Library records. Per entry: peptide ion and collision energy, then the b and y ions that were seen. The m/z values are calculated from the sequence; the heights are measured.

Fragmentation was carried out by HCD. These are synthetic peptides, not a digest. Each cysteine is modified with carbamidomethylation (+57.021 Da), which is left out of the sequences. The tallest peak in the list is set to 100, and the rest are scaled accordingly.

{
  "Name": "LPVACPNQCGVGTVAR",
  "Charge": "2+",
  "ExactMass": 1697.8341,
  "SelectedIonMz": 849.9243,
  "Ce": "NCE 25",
  "mass_to_charge": [175.1190, 211.1441, 246.1561, 310.2125, 345.2245, 381.2496, 446.2722, 503.2936, 541.2803, 579.7878, 602.3621, 659.3835, 659.8032, 695.3217, 744.8560, 752.3760, 793.3823, 819.4141, 880.4346, 947.4727, 1040.4652, 1061.5156, 1158.5684, 1196.5551, 1318.5991, 1354.6243, 1389.6362, 1453.6926, 1488.7046, 1524.7297],
  "intensity": [6, 17, 5, 16, 3, 21, 2, 13, 45, 14, 2, 8, 19, 11, 6, 3, 57, 9, 3, 5, 3, 4, 100, 4, 36, 1, 31, 2, 11, 3],
  "assignment": ["y1", "b2", "y2", "b3", "y3", "b4", "y4", "y5", "b5", "y11^2", "y6", "y7", "y12^2", "y13^2", "y14^2", "b7", "y15^2", "y8", "b8", "y9", "b9", "y10", "y11", "b11", "y12", "b13", "y13", "b14", "y14", "b15"]
}

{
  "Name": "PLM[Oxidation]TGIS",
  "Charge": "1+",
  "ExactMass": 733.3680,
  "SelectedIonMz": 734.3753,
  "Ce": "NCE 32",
  "mass_to_charge": [211.1441, 358.1795, 459.2272, 516.2487, 524.2385, 629.3327],
  "intensity": [36, 100, 19, 40, 13, 26],
  "assignment": ["b2", "b3", "b4", "b5", "y5", "b6"]
}

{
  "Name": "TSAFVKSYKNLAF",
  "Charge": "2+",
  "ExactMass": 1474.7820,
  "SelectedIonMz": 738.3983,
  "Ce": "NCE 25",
  "mass_to_charge": [166.0863, 189.0870, 237.1234, 260.1241, 350.2074, 407.1925, 464.2504, 485.7715, 506.2609, 506.7767, 535.3057, 563.7982, 592.3453, 608.8398, 620.3402, 634.3559, 644.3585, 655.8588, 687.8745, 721.3879, 755.4086, 842.4407, 884.4512, 970.5356, 1012.5462, 1069.6040, 1126.5891, 1216.6725, 1239.6732, 1310.7103],
  "intensity": [12, 24, 15, 24, 5, 40, 4, 2, 28, 5, 2, 15, 7, 14, 51, 4, 20, 100, 6, 12, 10, 23, 12, 37, 14, 18, 5, 6, 6, 2],
  "assignment": ["y1", "b2", "y2", "b3", "y3", "b4", "y4", "y8^2", "b5", "b9^2", "y9^2", "b10^2", "y5", "y10^2", "b11^2", "b6", "y11^2", "b12^2", "y12^2", "b7", "y6", "y7", "b8", "y8", "b9", "y9", "b10", "y10", "b11", "b12"]
}

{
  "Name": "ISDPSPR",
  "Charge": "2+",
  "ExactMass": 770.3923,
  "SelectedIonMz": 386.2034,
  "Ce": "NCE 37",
  "mass_to_charge": [175.1190, 201.1234, 228.6319, 272.1717, 359.2037, 456.2565, 571.2834, 658.3155],
  "intensity": [5, 3, 3, 7, 4, 100, 1, 5],
  "assignment": ["y1", "b2", "y4^2", "y2", "y3", "y4", "y5", "y6"]
}

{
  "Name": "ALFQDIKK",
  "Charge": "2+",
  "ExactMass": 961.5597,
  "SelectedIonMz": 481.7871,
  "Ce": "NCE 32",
  "mass_to_charge": [147.1128, 185.1284, 275.2078, 388.2918, 389.7265, 446.2686, 503.3188, 631.3774, 778.4457, 891.5298],
  "intensity": [16, 30, 19, 8, 27, 8, 22, 35, 100, 8],
  "assignment": ["y1", "b2", "y2", "y3", "y6^2", "y7^2", "y4", "y5", "y6", "y7"]
}

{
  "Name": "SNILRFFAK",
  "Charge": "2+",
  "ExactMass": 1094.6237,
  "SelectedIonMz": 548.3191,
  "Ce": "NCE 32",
  "mass_to_charge": [147.1128, 202.0822, 218.1499, 292.6794, 315.1663, 365.2183, 366.2136, 391.2396, 428.2504, 439.7478, 447.7816, 504.8031, 512.2867, 584.3515, 668.3879, 731.4199, 781.4719, 878.4883, 894.5560, 949.5254, 1008.5989],
  "intensity": [62, 100, 40, 3, 21, 10, 3, 2, 2, 2, 18, 20, 10, 21, 24, 23, 61, 43, 37, 54, 2],
  "assignment": ["y1", "b2", "y2", "b5^2", "b3", "y3", "b6^2", "y6^2", "b4", "b7^2", "y7^2", "y8^2", "y4", "b5", "y5", "b6", "y6", "b7", "y7", "b8", "y8"]
}

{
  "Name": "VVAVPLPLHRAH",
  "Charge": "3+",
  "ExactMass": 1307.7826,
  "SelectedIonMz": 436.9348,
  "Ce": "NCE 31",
  "mass_to_charge": [156.0768, 199.1441, 227.1139, 260.6406, 270.1812, 317.1826, 365.7090, 369.2496, 383.2150, 422.2510, 470.7774, 520.2739, 555.8302, 605.3644, 633.3580, 730.4107, 843.4948, 940.5475],
  "intensity": [6, 32, 1, 4, 22, 3, 100, 1, 5, 9, 69, 12, 7, 3, 7, 78, 5, 21],
  "assignment": ["y1", "b2", "y2", "y4^2", "b3", "y5^2", "y6^2", "b4", "y3", "y7^2", "y8^2", "y4", "y10^2", "y11^2", "y5", "y6", "y7", "y8"]
}

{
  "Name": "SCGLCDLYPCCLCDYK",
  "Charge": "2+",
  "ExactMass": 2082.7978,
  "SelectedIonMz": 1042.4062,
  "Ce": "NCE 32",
  "mass_to_charge": [147.1128, 248.0699, 305.0914, 310.1761, 418.1755, 425.2031, 578.2061, 585.2337, 693.2331, 698.3178, 858.3484, 1018.3791, 1115.4319, 1278.4952, 1391.5792, 1506.6062, 1666.6368],
  "intensity": [4, 13, 37, 11, 7, 5, 5, 16, 5, 5, 7, 6, 100, 26, 7, 5, 5],
  "assignment": ["y1", "b2", "b3", "y2", "b4", "y3", "b5", "y4", "b6", "y5", "y6", "y7", "y8", "y9", "y10", "y11", "y12"]
}